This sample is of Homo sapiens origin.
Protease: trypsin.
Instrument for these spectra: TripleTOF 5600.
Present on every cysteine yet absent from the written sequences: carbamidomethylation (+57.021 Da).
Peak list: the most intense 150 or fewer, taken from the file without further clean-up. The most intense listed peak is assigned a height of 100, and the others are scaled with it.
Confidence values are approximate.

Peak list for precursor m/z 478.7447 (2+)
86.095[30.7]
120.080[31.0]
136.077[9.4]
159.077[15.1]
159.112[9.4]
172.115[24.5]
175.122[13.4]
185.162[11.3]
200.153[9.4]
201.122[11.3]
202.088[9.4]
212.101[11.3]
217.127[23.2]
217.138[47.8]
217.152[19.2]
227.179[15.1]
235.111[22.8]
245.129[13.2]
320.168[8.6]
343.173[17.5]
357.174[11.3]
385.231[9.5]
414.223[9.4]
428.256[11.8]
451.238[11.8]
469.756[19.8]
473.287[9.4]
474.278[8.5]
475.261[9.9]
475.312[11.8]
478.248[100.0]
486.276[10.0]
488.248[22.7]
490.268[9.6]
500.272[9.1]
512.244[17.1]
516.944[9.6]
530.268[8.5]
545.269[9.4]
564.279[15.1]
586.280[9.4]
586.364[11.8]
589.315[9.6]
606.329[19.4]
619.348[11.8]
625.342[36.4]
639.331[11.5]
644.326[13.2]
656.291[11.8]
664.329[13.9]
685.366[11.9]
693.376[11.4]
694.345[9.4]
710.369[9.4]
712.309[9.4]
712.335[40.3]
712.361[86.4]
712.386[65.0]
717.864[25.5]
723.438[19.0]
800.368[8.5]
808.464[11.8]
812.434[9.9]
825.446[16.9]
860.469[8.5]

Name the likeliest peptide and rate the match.
MISLSYSR - 99%

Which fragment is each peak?
712.361 (y6), 217.138 (a2), 625.342 (y5), 86.095 (immonium L/I), 512.244 (y4), 825.446 (y7), 175.122 (y1), 245.129 (b2), 694.345 (y6-H2O), 136.077 (immonium Y)

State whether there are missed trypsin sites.
No missed sites.